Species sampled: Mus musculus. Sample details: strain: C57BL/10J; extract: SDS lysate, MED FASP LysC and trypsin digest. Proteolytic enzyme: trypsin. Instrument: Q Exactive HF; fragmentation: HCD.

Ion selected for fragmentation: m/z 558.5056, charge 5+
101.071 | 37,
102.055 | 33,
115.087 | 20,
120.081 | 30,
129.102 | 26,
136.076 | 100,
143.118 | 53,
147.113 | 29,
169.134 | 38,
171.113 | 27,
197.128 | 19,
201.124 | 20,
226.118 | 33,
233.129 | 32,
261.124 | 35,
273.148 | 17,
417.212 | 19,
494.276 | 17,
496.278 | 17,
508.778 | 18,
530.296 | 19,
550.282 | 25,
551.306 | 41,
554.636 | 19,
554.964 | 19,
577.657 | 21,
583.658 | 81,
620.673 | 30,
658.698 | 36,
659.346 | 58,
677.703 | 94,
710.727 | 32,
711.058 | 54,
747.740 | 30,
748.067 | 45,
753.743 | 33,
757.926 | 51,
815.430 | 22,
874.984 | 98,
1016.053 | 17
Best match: YPVGIEVGPQPHGVLRADILDQMRK
Estimated probability: 90%
Close rivals: nothing close
Molecular formula: C124H202N36O35S; Monoisotopic mass: 2787.4854 Da; Error: +2.2 ppm; Cleavages seen: 10 of 24; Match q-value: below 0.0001; Source protein: Aspartoacylase (Aspa, Q8R3P0); Protein positions: 172-196; Order not shown by the fragments: Y1-P2, V3-G4, P9-Q10, G13-R24
Ions assigned: 101.071 -> Q immonium | 102.055 -> E immonium | 129.102 -> y1-H2O | 136.076 -> Y immonium | 143.118 -> int GI-CO | 147.113 -> y1 | 169.134 -> int PV-CO | 171.113 -> int GI | 197.128 -> int PV | 226.118 -> int PQ | 233.129 -> a2 | 261.124 -> b2 | 273.148 -> y4-NH3 2+ | 417.212 -> b4 | 496.278 -> int PVGIE | 530.296 -> b5 | 551.306 -> y14 3+ | 583.658 -> y15 3+ | 658.698 -> y17 3+ | 659.346 -> b6 | 677.703 -> y18 3+ | 710.727 -> y19 3+ | 711.058 -> y19 3+ M+1 | 753.743 -> y20 3+ | 757.926 -> y13 2+ | 815.430 -> b8 | 874.984 -> y15 2+ | 1016.053 -> y18 2+